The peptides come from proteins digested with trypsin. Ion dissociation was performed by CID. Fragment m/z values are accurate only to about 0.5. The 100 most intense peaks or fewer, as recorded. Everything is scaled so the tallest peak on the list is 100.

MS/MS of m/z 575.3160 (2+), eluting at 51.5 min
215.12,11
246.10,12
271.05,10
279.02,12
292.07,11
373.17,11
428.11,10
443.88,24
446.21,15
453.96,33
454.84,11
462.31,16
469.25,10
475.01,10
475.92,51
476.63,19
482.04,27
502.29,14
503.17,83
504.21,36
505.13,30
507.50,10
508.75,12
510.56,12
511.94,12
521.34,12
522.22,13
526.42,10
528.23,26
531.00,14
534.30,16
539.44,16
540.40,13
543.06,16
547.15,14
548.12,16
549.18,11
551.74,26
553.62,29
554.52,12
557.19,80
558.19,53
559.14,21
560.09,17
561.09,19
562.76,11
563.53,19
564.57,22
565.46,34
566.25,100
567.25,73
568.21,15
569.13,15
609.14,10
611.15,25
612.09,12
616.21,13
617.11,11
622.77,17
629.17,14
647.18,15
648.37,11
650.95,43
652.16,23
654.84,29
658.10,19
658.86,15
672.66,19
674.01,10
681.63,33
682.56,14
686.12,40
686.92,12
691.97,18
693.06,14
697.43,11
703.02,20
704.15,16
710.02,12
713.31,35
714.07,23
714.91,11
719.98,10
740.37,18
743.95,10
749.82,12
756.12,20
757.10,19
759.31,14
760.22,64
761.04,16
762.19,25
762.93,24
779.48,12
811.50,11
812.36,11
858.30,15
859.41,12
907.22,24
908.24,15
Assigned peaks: 566.25: parent-H2O++, 503.17: y5, 760.22: y8, 504.21: y5 13C, 453.96: y9++, 907.22: y9, 761.04: y8 13C, 647.18: b6, 446.21: y4, 908.24: y9 13C, 629.17: b6-H2O, 616.21: y6, 246.10: y2
Top hit: ELFGSIGTVAR [0.99]
Elemental formula: C51H84N14O16
Calculated monoisotopic mass: 1148.6190 Da
Precursor error: -1.3 ppm
Share of listed intensity explained: 21%
Bond coverage: 6 of 10